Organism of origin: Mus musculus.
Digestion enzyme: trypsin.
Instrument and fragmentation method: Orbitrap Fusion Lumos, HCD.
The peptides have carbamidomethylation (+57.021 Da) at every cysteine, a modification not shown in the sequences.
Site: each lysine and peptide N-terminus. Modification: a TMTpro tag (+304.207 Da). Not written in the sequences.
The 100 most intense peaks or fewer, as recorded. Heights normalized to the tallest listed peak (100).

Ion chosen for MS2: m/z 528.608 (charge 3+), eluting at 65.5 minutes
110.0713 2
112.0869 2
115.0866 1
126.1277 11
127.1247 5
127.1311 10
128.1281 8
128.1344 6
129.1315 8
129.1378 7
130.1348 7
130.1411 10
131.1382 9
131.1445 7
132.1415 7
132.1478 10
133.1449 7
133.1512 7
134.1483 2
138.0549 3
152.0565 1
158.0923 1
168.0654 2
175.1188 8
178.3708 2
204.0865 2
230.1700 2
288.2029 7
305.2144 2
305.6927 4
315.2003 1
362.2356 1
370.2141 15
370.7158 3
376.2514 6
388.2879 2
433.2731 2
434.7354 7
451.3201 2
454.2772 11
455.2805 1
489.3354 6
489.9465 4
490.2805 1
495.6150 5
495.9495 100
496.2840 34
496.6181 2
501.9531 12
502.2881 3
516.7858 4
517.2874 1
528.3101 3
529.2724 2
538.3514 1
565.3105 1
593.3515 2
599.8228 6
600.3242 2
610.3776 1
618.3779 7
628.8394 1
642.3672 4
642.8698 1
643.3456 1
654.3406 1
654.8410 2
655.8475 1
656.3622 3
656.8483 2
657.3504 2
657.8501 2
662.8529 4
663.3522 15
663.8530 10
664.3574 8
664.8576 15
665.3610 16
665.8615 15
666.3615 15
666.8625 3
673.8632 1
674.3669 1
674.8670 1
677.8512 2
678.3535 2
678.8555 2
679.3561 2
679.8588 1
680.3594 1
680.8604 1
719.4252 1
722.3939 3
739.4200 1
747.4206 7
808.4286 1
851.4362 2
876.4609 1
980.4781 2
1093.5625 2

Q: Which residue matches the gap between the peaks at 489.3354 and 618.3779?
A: With a residue mass of 129.0426, glutamate (E) matches the gap of 129.0425.

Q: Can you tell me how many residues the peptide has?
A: 10 residues.

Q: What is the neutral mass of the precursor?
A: That works out to 1582.802 Da: (m/z − 1.00728) × 3.

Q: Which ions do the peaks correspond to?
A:
- y1, 175.1188
- y2, 288.2029
- b1, 376.2514
- b2, 489.3354
- b3, 618.3779
- b4, 747.4206
- b5, 876.4609
- b6++, 516.7858
- b7++, 565.3105
- y1-NH3, 158.0923
- y4-H3PO4, 454.2772
- y5-H3PO4, 610.3776
- y5-H3PO4++, 305.6927
- y6-H3PO4, 739.4200
- y6-H3PO4++, 370.2141
- y7-H3PO4++, 434.7354
- b8-H3PO4++, 599.8228
- b9-H3PO4++, 656.3622
- a4, 719.4252
- precursor-H3PO4+++, 495.9495
- immonium R-NH3, 112.0869
- tag ion, 305.2144
- tag reporter, 126.1277
- tag reporter, 127.1247
- tag reporter, 127.1311
- tag reporter, 128.1281
- tag reporter, 128.1344
- tag reporter, 129.1315
- tag reporter, 129.1378
- tag reporter, 130.1348
- tag reporter, 130.1411
- tag reporter, 131.1382
- tag reporter, 131.1445
- tag reporter, 132.1415
- tag reporter, 132.1478
- tag reporter, 133.1449
- tag reporter, 133.1512
- tag reporter, 134.1483
- y6-H3PO4++ M+1, 370.7158
- y4-H3PO4 M+1, 455.2805
- precursor-H3PO4+++ M+1, 496.2840
- precursor-H3PO4+++ M+2, 496.6181
- b6++ M+1, 517.2874
- b8-H3PO4++ M+1, 600.3242

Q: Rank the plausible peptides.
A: ALEEERPS[Phospho]LR
Match confidence: high, 99%

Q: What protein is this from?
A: Ribonuclease inhibitor (Rnh1, Q91VI7), residues 444 to 453.